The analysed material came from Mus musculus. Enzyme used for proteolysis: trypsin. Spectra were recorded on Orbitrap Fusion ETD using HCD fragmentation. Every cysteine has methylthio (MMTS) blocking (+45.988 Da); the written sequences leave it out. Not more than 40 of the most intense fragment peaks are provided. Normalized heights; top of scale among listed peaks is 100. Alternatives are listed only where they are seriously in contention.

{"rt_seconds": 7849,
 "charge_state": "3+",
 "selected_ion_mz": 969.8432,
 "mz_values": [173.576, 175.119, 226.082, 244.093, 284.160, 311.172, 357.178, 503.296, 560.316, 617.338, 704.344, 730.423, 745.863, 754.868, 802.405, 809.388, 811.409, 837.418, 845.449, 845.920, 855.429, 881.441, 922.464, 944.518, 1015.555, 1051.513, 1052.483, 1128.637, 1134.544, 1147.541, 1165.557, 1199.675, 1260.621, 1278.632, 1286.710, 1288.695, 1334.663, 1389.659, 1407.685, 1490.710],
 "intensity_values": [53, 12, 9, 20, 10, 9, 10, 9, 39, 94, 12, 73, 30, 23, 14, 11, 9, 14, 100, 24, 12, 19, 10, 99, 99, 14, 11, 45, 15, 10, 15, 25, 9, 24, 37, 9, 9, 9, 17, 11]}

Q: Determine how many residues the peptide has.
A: The peptide is 27 residues long.

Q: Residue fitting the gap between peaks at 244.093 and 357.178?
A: The separation is 113.085, consistent with leucine or isoleucine (L/I) at residue mass 113.084.

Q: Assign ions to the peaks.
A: 175.12 (y1), 503.30 (y4), 560.32 (y5), 617.34 (y6), 730.42 (y7), 845.45 (y8), 944.52 (y9), 1015.56 (y10), 1128.64 (y11), 1199.68 (y12), 1286.71 (y13), 244.09 (b2), 357.18 (b3), 1165.56 (b10), 1278.63 (b11), 1407.69 (b12), 704.34 (b12++), 754.87 (b13++), 811.41 (b14++), 226.08 (b2-H2O), 1147.54 (b10-H2O), 1260.62 (b11-H2O), 1389.66 (b12-H2O), 1490.71 (b13-H2O), 745.86 (b13-H2O++), 802.41 (b14-H2O++), 845.92 (b15-H2O++), 881.44 (b16-H2O++)

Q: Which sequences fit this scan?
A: ENISQDIDHILETLSALAVDLGGTNLR
Est. probability: 0.99

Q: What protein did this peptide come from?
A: Bifunctional UDP-N-acetylglucosamine 2-epimerase/N-acetylmannosamine kinase (Gne, Q91WG8), residues 394 to 420.

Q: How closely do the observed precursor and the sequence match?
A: Compared with the calculated m/z (969.8401), the error amounts to +3.2 ppm.

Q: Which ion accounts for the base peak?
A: The peak at m/z 845.449 is assigned to y8, which represents the last 8 residues (DLGGTNLR), charge 1+.